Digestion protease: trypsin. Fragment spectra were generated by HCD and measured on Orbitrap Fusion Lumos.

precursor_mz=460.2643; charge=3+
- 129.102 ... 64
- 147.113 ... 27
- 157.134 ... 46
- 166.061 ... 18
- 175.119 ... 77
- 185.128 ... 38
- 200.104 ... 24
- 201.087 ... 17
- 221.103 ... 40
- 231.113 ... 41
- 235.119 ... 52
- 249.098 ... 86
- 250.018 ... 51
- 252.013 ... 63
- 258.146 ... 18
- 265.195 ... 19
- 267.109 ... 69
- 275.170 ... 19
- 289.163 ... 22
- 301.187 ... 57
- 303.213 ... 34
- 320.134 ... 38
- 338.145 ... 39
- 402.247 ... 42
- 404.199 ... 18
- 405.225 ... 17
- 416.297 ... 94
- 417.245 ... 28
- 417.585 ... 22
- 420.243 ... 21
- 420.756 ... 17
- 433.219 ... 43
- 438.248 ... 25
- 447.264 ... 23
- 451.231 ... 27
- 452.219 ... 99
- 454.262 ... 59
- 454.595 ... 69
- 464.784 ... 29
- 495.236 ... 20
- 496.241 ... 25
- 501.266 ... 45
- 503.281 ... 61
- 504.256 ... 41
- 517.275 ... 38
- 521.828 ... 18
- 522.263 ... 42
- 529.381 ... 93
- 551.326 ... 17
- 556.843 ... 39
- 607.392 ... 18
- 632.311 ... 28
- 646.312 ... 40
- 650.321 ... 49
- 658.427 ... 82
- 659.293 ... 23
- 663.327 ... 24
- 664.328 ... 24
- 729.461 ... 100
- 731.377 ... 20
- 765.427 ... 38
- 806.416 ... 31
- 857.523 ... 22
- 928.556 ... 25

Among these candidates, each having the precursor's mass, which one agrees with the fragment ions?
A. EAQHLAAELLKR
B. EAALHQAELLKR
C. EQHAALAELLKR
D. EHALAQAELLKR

Final answer: D, EHALAQAELLKR. How many b and y ions match? 9 for A, 11 for B, 8 for C and 16 for D.

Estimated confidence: confident
Interpreted peaks: 729.461 y6 | 416.297 y3 | 529.381 y4 | 249.098 b2-H2O | 658.427 y5 | 175.119 y1 | 454.595 p-NH3 3+ | 267.109 b2 | 454.262 p-H2O 3+ | 650.321 b6 | 157.134 AL-CO internal | 433.219 b4-H2O | 522.263 b5 | 504.256 b5-H2O | 556.843 y10 2+ | 338.145 b3 | 320.134 b3-H2O | 185.128 AL internal | 303.213 y2 | 464.784 y8 2+ | 632.311 b6-H2O | 451.231 b4 | 928.556 y8 | 200.104 AQ internal | 857.523 y7 | 265.195 y4 2+ | 420.756 y7-NH3 2+ | 201.087 AE internal
Likely co-fragmented peptide: KQM[Oxidation]VIDVLHPGK (3+, m/z 460.93): 147.113 y1 | 301.187 y3 | 438.248 y4 | 551.326 y5 | 731.377 b6 | 765.427 y7